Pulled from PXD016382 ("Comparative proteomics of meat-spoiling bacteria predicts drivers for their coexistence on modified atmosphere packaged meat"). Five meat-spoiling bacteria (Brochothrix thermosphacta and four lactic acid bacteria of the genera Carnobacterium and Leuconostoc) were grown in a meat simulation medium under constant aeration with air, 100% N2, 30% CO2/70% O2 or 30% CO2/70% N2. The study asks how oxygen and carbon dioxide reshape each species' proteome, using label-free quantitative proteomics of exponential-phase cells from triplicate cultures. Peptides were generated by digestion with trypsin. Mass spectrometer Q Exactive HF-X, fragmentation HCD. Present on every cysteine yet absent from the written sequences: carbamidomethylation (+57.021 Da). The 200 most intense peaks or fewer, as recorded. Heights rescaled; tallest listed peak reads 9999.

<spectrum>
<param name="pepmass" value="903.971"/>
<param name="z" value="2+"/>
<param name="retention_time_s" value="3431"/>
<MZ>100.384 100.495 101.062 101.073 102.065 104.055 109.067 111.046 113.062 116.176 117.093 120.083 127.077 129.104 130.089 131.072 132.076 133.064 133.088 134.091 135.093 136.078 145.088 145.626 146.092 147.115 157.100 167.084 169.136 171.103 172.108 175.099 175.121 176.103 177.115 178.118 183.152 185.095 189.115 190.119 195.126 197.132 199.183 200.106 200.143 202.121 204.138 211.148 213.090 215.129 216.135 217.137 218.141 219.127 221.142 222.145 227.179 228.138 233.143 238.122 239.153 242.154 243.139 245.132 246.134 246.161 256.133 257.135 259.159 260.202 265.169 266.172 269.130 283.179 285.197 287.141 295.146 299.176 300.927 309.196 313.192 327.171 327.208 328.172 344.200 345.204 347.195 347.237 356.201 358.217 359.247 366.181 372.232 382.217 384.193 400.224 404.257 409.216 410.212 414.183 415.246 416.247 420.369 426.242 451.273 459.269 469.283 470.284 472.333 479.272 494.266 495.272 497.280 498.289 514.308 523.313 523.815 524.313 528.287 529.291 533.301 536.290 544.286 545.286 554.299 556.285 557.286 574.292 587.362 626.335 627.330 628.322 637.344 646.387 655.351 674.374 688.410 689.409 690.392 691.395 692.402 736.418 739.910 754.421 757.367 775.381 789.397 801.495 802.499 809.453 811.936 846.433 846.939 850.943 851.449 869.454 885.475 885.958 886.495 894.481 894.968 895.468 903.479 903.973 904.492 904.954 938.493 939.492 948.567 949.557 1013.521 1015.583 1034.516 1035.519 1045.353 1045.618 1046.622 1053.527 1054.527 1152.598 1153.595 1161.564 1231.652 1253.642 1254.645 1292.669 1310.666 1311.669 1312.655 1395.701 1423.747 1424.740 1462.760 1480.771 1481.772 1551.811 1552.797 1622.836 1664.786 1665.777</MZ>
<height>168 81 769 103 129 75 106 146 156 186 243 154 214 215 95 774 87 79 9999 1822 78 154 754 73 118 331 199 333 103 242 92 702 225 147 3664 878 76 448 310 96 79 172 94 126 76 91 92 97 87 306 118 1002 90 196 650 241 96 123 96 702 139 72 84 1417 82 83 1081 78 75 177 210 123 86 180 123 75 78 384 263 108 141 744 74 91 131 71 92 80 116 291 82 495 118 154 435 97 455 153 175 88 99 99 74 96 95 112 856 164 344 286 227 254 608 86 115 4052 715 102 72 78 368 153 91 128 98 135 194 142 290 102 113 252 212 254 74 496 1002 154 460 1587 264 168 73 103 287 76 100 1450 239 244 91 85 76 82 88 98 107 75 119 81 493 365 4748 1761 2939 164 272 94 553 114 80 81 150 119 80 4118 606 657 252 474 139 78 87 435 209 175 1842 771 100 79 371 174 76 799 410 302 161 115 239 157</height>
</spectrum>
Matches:
1) PSAAGLGTVDEYLEGSLK - 0.99
Theoretical neutral mass: 1805.9047 Da; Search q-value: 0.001; Species: Carnobacterium divergens; Precursor neutral mass: 1805.927 Da; Order taken from the database: P1-S2
Annotated peaks: 1310.666 y12, 903.973 precursor++, 256.133 b3, 469.283 a6, 1480.771 y14, 1311.669 y12 13C, 327.171 b4, 238.122 b3-H2O, 1053.527 y9, 497.280 b6, 366.181 b5-H2O, 894.968 precursor-H2O++, 1152.598 y10, 404.257 y4, 185.095 b2, 1253.642 y11, 384.193 b5, 1481.772 y14 13C, 299.176 a4, 1423.747 y13, 533.301 y5, 895.468 precursor-H2O++ 13C, 167.084 b2-H2O, 147.115 y1, 1551.811 y15, 479.272 b6-H2O, 938.493 y8, 646.387 y6, 1054.527 y9 13C, 809.453 y7, 129.104 y1-H2O, 637.344 b8-H2O, 1254.645 y11 13C, 157.100 a2, 260.202 y2, 1292.669 y12-H2O, 1424.740 y13 13C, 736.418 b9-H2O, 470.284 a6 13C, 136.078 immonium Y, 536.290 b7-H2O, 313.192 internal AAGL, 1153.595 y10 13C, 200.106 internal AAG, 228.138 a3, 356.201 a5, 1622.836 y16, 627.330 y11++, 754.421 b9, 869.454 b10, 554.299 b7, 130.089 y1-NH3, 939.492 y8 13C, 328.172 b4 13C, 811.936 y16++, 846.433 y17-H2O++, 347.237 y3, 1161.564 b12, 257.135 b3 13C, 846.939 y17-H2O++ 13C, 1462.760 y14-H2O, 287.141 internal SAAG, 655.351 b8, 242.154 internal AGL